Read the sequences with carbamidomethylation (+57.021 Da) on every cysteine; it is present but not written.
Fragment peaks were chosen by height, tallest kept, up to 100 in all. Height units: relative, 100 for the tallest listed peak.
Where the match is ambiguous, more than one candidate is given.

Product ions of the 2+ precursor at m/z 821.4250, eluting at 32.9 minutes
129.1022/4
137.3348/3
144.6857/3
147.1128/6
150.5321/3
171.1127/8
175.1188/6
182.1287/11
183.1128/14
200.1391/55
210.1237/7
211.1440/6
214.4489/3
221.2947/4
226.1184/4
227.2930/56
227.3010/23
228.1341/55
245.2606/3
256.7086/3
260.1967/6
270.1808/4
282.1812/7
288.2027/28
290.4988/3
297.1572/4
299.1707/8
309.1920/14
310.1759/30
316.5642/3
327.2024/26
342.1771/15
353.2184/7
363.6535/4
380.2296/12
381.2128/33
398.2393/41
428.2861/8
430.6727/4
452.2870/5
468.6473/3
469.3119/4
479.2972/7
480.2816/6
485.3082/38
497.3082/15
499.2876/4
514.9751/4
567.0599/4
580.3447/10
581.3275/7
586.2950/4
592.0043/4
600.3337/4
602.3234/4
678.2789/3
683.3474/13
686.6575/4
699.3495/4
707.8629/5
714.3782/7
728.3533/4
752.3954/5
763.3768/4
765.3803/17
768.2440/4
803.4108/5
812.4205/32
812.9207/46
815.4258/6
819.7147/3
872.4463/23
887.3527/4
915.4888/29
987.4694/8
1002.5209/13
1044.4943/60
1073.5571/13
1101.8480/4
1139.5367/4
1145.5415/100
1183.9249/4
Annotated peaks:
129.1022 → y1-H2O
147.1128 → y1
171.1127 → int(VA)
200.1391 → a2
210.1237 → b2-H2O
226.1184 → int(GPA)
228.1341 → b2
260.1967 → y2
270.1808 → int(VVA)
282.1812 → int(PAL)
309.1920 → b3-H2O
310.1759 → b3-NH3
327.2024 → b3
380.2296 → b4-H2O
381.2128 → b4-NH3
398.2393 → b4
428.2861 → y4
469.3119 → a5
479.2972 → b5-H2O
480.2816 → b5-NH3
485.3082 → y5
497.3082 → b5
580.3447 → b6-H2O
581.3275 → b6-NH3
600.3337 → y6
699.3495 → y15-NH3^2+
707.8629 → y15^2+
714.3782 → y7
752.3954 → b8-H2O
812.4205 → p-H2O^2+
812.9207 → p-H2O^2+ isotope
815.4258 → y8
872.4463 → y9
987.4694 → y10
1044.4943 → y11
1139.5367 → b12-H2O
1145.5415 → y12
Best match: QVVAVTGDGTNDGPALK (prob. 99%)
Monoisotopic mass: 1640.8370 Da; Precursor error: -0.9 ppm; Bonds covered: 14 of 16; Measured neutral mass: 1640.835 Da; Order taken from the database: Q1-V2, P14-A15

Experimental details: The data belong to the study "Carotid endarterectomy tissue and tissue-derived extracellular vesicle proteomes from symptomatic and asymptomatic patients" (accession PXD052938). The biological material was derived from Homo sapiens. Proteolysis: trypsin. Spectra were acquired by HCD fragmentation; the instrument was Orbitrap Exploris 480.